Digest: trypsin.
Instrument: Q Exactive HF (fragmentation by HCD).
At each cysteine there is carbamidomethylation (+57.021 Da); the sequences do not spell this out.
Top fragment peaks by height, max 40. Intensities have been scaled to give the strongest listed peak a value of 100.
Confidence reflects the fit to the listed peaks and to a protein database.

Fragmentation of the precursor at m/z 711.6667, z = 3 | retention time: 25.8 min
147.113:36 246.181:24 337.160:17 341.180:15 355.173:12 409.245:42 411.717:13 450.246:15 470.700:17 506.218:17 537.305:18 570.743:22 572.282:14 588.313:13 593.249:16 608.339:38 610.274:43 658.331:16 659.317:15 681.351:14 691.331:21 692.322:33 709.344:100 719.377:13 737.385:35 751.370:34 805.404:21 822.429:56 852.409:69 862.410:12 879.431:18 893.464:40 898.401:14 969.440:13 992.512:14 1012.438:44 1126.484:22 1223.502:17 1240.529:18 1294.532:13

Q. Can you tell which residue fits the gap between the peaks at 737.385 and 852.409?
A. Peak-to-peak difference 115.024; matches aspartate (D), residue mass 115.027.

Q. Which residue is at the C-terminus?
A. Lysine [K].

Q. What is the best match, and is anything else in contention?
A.
1. QAHLCVLANNCDEAQYVK (secure, 99%)

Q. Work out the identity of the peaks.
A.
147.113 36 y1
246.181 24 y2
337.160 17 b3
341.180 15 unassigned
355.173 12 b6^2+
409.245 42 y3
411.717 13 b7^2+
450.246 15 b4
470.700 17 unassigned
506.218 17 unassigned
537.305 18 y4
570.743 22 unassigned
572.282 14 unassigned
588.313 13 unassigned
593.249 16 b5-NH3
608.339 38 y5
610.274 43 b5
658.331 16 unassigned
659.317 15 unassigned
681.351 14 a6
691.331 21 b6-H2O
692.322 33 b6-NH3
709.344 100 b6
719.377 13 y6-H2O
737.385 35 y6
751.370 34 unassigned
805.404 21 b7-NH3
822.429 56 b7
852.409 69 y7
862.410 12 unassigned
879.431 18 unassigned
893.464 40 b8
898.401 14 unassigned
969.440 13 unassigned
992.512 14 unassigned
1012.438 44 y8
1126.484 22 y9
1223.502 17 y10-NH3
1240.529 18 y10
1294.532 13 y11-NH3

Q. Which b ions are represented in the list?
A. b3, b4, b5, b6, b7 and b8.